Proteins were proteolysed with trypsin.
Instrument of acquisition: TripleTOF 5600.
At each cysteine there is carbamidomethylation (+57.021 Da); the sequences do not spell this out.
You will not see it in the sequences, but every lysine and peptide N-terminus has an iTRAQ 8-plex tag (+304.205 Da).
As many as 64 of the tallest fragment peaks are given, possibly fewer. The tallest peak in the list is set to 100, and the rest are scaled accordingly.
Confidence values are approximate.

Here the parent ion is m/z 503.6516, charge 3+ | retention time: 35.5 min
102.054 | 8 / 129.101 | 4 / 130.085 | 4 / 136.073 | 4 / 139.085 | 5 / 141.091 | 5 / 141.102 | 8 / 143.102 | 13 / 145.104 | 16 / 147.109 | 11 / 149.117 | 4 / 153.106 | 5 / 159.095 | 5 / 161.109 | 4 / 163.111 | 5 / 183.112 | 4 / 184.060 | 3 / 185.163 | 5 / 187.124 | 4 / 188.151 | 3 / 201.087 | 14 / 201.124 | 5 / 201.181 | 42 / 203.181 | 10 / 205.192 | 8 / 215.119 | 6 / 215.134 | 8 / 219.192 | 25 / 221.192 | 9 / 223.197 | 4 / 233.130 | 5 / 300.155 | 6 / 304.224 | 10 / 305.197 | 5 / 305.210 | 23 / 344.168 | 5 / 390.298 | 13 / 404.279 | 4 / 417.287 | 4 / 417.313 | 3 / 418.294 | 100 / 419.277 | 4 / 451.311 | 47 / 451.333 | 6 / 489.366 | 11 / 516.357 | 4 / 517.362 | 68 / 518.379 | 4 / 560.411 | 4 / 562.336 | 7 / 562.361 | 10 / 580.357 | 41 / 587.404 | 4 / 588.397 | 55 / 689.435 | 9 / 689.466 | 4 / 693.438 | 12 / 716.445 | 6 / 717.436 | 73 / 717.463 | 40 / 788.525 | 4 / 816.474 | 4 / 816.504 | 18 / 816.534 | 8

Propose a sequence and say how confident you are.
LVAEVLEK
Probability correct: 0.99

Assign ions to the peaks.
102.05 [Imm-E], 201.09 [int(AE)], 300.16 [int(VAE)], 305.21 [intact tag], 390.30 [a1], 418.29 [b1], 451.31 [y1], 489.37 [a2], 517.36 [b2], 560.41 [a3], 562.34 [y2-18], 580.36 [y2], 588.40 [b3], 693.44 [y3], 717.44 [b4], 816.50 [b5]

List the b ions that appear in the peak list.
b1, b2, b3, b4 and b5.

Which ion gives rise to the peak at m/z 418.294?
That peak, m/z 418.294, is b1: the first residue (L), charge 1+.

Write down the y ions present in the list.
y1, y2 and y3.